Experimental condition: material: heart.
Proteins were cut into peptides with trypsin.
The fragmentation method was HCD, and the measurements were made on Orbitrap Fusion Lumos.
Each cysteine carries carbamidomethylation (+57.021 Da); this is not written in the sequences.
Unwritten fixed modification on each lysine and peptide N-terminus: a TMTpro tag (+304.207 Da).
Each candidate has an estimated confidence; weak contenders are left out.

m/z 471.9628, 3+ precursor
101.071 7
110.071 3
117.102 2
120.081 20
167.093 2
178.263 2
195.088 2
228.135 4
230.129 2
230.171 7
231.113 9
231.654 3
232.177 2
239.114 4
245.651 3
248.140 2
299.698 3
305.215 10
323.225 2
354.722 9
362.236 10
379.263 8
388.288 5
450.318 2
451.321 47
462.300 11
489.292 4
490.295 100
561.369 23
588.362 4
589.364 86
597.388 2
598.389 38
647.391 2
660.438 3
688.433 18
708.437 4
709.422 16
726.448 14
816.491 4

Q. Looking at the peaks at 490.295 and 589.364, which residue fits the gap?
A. gap=99.069; residue=valine (V); residue mass=99.068

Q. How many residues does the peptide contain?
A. 7 residues long.

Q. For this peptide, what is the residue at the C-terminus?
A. Lysine [K].

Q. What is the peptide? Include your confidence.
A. GQVVQFK
Match probability: 99%
Not ruled out: nothing close

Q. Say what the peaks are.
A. 101.071 = Imm-Q, 120.081 = Imm-F, 228.135 = internal-QV, 299.698 = y2^2, 305.215 = whole tag, 362.236 = b1, 451.321 = y1, 462.300 = a2, 490.295 = b2, 561.369 = a3, 589.364 = b3, 598.389 = y2, 660.438 = a4, 688.433 = b4, 708.437 = y3-H2O, 709.422 = y3-NH3, 726.448 = y3, 816.491 = b5

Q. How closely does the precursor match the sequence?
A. Expected m/z 471.9618; deviation +2.0 ppm.

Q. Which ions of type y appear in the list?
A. y1, y2 and y3.

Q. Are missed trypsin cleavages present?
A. No site was missed.

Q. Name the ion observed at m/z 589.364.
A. m/z 589.364 corresponds to b3, i.e. the first 3 residues (GQV), charge 1+.